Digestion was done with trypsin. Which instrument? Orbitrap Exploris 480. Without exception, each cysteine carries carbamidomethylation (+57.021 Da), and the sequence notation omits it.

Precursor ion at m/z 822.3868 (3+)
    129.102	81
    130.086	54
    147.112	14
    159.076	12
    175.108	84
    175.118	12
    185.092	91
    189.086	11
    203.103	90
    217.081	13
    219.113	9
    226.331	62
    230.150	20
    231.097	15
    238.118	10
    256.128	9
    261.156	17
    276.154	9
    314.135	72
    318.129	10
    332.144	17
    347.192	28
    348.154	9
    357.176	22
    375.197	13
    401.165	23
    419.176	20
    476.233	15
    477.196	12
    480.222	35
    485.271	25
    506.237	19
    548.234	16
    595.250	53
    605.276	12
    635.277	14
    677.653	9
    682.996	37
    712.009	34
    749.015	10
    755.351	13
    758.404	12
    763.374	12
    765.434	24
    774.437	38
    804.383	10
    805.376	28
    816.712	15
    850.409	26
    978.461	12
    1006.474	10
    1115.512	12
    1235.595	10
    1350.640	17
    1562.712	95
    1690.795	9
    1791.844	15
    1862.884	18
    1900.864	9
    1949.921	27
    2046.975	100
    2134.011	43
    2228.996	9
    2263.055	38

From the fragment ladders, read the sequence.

The 3+ precursor at m/z 822.3868 corresponds to a neutral mass of 2464.139 Da.

y series, reading in from the C-terminus, initial value water plus a proton (19.018):
y1 147.112: +128.094 = K
y2 261.156: +114.044 = N
y3 375.197: +114.041 = N
y4 506.237: +131.040 = M
y5 635.277: +129.040 = E
y6 763.374: +128.097 = K
y7 850.409: +87.035 = S
y8 978.461: +128.052 = Q
y10 1235.595: +257.134 = perhaps A + W, or E + K, or R + T (order unknown)
y11 1350.640: +115.045 = D
y13 1562.712: +212.072 = perhaps D + P (order unknown)
y14 1690.795: +128.083 = K
y15 1791.844: +101.049 = T
y16 1862.884: +71.040 = A
y17 1949.921: +87.037 = S
y18 2046.975: +97.054 = P
y19 2134.011: +87.036 = S
y20 2263.055: +129.044 = E
Interval from the last y ion to the full peptide (MH+): 202.09 = perhaps A + M, or T + T (order unknown)

From a start of one proton (1.007), the b ions read from the N-terminal end:
b2 203.103: +202.096 = perhaps A + M, or T + T (order unknown)
b3 332.144: +129.041 = E
b4 419.176: +87.032 = S
b(n) 1115.512: +696.336 = a gap that this step does not resolve

Partial sequence: [202.096 Da]ESPSATK[212.072 Da]D[257.134 Da]QSKEMNNK.

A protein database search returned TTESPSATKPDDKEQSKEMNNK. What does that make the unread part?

TT accounts for the 202.096 gap (calc. 202.095).
PD accounts for the 212.072 gap (calc. 212.080).
KE accounts for the 257.134 gap (calc. 257.138).
Peptide mass: 2464.139 Da (calculated).

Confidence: 0.99
Matched peaks: 2046.975 y(18); 1562.712 y(13); 185.092 b(2)-18; 203.103 b(2); 175.108 a(2); 129.102 y(1)-18; 314.135 b(3)-18; 130.086 y(1)-17; 2134.011 y(19); 2263.055 y(20); 712.009 y(19)^3+; 1949.921 y(17); 850.409 y(7); 485.271 int(PSATK); 401.165 b(4)-18; 357.176 int(PSAT); 419.176 b(4); 230.150 int(TK); 506.237 y(4); 1862.884 y(16); 332.144 b(3); 261.156 y(2); 1350.640 y(11); 1791.844 y(15); 816.712 prec-17^3+; 231.097 int(TE); 147.112 y(1); 635.277 y(5); 375.197 y(3); 217.081 int(ES); 978.461 y(8); 1115.512 b(11); 763.374 y(6); 159.076 int(SA); 189.086 int(ES-28); 318.129 int(TES); 1235.595 y(10); 238.118 int(PSA-18); 1690.795 y(14); 256.128 int(PSA)